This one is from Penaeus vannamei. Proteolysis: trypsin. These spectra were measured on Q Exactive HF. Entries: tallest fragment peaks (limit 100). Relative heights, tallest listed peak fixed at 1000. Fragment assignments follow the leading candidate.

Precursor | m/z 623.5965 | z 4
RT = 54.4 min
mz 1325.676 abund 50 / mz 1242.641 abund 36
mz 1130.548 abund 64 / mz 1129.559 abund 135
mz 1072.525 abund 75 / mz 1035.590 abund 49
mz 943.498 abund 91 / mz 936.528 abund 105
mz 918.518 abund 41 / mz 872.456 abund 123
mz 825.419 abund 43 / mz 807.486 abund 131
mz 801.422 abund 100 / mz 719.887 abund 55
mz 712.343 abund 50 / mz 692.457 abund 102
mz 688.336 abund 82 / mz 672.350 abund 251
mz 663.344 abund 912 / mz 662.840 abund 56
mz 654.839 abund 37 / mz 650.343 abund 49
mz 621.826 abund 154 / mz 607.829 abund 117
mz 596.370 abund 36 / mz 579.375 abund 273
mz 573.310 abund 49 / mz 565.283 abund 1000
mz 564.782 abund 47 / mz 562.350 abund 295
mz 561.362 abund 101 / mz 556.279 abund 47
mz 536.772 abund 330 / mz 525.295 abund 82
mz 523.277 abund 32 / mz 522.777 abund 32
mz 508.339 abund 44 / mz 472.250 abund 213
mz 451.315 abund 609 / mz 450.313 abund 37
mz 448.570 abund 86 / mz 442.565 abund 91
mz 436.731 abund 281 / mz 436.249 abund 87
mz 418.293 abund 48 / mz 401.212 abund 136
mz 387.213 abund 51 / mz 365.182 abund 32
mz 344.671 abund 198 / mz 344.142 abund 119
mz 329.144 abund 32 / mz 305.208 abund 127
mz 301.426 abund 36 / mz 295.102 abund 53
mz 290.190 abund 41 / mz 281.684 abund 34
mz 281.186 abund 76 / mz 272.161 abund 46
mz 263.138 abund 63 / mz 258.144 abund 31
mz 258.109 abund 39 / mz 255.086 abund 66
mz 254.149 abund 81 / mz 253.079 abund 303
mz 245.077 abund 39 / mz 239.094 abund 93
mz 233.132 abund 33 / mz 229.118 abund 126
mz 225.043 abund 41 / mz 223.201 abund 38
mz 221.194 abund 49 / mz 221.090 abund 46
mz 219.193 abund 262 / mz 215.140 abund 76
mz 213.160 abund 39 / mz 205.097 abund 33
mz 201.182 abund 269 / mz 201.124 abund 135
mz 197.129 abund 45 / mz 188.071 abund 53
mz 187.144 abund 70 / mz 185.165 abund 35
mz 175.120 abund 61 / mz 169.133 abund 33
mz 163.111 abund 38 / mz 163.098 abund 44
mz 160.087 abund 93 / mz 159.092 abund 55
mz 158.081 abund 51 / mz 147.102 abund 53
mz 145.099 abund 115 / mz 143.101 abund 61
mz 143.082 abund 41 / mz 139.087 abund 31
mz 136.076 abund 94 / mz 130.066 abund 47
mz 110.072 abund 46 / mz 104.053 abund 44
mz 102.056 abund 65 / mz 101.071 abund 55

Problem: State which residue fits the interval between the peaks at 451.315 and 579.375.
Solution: Observed difference: 128.060. Matching residue: glutamine (Q). Residue mass: 128.059.

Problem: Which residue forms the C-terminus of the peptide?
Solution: Lysine (K)

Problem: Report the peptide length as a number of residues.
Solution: Peptide length = 17 residues.

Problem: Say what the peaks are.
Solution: 451.315 y1, 579.375 y2, 290.190 y2++, 692.457 y3, 807.486 y4, 936.528 y5, 1035.590 y6, 436.249 b1, 573.310 b2, 688.336 b3, 344.671 b3++, 801.422 b4, 401.212 b4++, 872.456 b5, 436.731 b5++, 943.498 b6, 472.250 b6++, 1072.525 b7, 536.772 b7++, 1129.559 b8, 565.283 b8++, 1242.641 b9, 621.826 b9++, 672.350 b10++, 561.362 y2-H2O, 562.350 y2-NH3, 918.518 y5-H2O, 556.279 b8-H2O++, 1325.676 b10-H2O, 663.344 b10-H2O++, 719.887 b11-H2O++, 143.082 internal AA, 185.165 internal IV-CO, 187.144 internal IT-CO, 197.129 internal IT-H2O, 201.124 internal DI-CO, 213.160 internal IV, 215.140 internal IT, 229.118 internal DI, 245.077 internal ED, 254.149 internal GIT-H2O, 258.109 internal AEG, 272.161 internal GIT, 329.144 internal AAEG, 344.142 internal VED, 101.071 Q immonium, 102.056 E immonium, 104.053 M immonium, 110.072 H immonium

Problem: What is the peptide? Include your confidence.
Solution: (+304.21)-MHDIAAEGITIVEDIQK(+304.21)
Certainty: 99%
Close rivals: none found

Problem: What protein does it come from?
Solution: Syntaxin-binding protein 1 (C7M84_015566, A0A3R7MTA5), residues 10 to 26.

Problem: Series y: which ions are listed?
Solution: y1, y2, y3, y4, y5 and y6.

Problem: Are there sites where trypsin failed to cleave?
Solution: None present.